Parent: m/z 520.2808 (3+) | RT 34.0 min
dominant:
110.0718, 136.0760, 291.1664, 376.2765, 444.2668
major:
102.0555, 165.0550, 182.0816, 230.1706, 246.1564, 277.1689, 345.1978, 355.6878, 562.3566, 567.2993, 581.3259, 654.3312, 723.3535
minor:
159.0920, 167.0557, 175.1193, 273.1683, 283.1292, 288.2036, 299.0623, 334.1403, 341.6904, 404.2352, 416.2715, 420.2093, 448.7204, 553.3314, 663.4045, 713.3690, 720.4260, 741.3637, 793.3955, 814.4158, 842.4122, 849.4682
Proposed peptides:
1. (tmt)-DVHEEGTWK(tmt), 0.99
Precursor error: +0.8 ppm | Intensity explained: 59% | Cleavages seen: 8 of 8
Fragment ions: immonium E (102.0555), immonium H (110.0718), immonium W (159.0920), whole tag (230.1706), y2-NH3 2+ (273.1683), b3 2+ (291.1664), b1 (345.1978), b4 2+ (355.6878), y1 (376.2765), a2 (416.2715), b5 2+ (420.2093), b2 (444.2668), b6 2+ (448.7204), a3 (553.3314), y2 (562.3566), b3 (581.3259), y3 (663.4045), y4 (720.4260), y5 (849.4682)

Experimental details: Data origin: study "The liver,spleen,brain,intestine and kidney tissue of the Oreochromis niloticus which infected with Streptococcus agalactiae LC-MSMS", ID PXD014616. Taxonomy: Oreochromis niloticus niloticus. Tissue lysis in urea/SDS, reduction, alkylation, trypsin digestion, TMT labelling, pooling, high-pH reversed-phase fractionation, then nanoLC C18 with Q Exactive MS/MS (m/z 350-1300). enzyme=trypsin. Instrument and fragmentation method: Q Exactive, HCD.